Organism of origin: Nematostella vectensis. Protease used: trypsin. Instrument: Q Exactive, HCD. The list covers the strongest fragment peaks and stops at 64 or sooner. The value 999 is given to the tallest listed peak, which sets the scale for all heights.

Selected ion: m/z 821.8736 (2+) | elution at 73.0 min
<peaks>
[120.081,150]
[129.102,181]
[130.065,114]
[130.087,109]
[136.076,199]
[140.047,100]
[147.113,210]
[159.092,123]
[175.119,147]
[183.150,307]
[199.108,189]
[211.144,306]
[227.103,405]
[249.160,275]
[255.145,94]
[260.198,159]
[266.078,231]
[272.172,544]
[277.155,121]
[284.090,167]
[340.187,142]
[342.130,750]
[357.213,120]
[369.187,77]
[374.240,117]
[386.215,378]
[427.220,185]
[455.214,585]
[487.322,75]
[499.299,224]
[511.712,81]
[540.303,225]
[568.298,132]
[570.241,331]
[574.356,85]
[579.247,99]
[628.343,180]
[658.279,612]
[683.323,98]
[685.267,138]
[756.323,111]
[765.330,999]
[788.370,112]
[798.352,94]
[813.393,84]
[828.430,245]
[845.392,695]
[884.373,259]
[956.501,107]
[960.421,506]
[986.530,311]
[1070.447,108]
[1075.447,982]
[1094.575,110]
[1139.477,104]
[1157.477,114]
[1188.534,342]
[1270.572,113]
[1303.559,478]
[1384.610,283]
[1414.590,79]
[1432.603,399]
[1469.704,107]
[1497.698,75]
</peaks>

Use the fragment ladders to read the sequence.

The 2+ precursor at m/z 821.8736 corresponds to a neutral mass of 1641.733 Da.

y series read C-terminus first; origin at water plus a proton (19.018):
y1 175.119: +156.101 = R
y2 272.172: +97.053 = P
y3 386.215: +114.043 = N
y4 499.299: +113.084 = L/I
y5 628.343: +129.044 = E
y6 788.370: +160.027 = C(+57.02)
y7 845.392: +57.022 = G
y8 960.421: +115.029 = D
y9 1075.447: +115.026 = D
y10 1188.534: +113.087 = L/I
y11 1303.559: +115.025 = D
y12 1432.603: +129.044 = E
Beyond the last y ion, up to the whole peptide (MH+): 210.14 = a gap consistent with L/I + P

Beginning at a proton (1.007), read the b ions from the N-terminus:
b2 211.144: +210.137 = a gap consistent with L/I + P
b3 340.187: +129.043 = E
b4 455.214: +115.027 = D
b5 568.298: +113.084 = L/I
b6 683.323: +115.025 = D
b7 798.352: +115.029 = D

Result: <gap 210.137>EDLDDGC(+57.02)ELNPR, incomplete where a mass is shown. Leu and Ile weigh the same, so both are written L.

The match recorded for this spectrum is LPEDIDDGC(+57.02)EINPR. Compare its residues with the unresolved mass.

The gap of 210.137 is LP, calculated 210.137.
Peptide mass: 1641.730 Da (calculated).

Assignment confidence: confident, 99%
Ions assigned: 765.330 y13++ | 1075.447 y9 | 342.130 internal-PED | 845.392 y7 | 455.214 b4 | 272.172 y2 | 960.421 y8 | 1303.559 y11 | 227.103 internal-PE | 1432.603 y12 | 386.215 y3 | 1188.534 y10 | 570.241 internal-PEDID | 183.150 a2 | 211.144 b2 | 540.303 a5 | 499.299 y4 | 199.108 internal-PE-CO | 427.220 a4 | 628.343 y5 | 175.119 y1 | 340.187 b3 | 685.267 internal-PEDIDD | 568.298 b5 | 788.370 y6 | 756.323 y13-H2O++ | 683.323 b6 | 798.352 b7 | 255.145 y2-NH3 | 1414.590 y12-H2O | 369.187 y3-NH3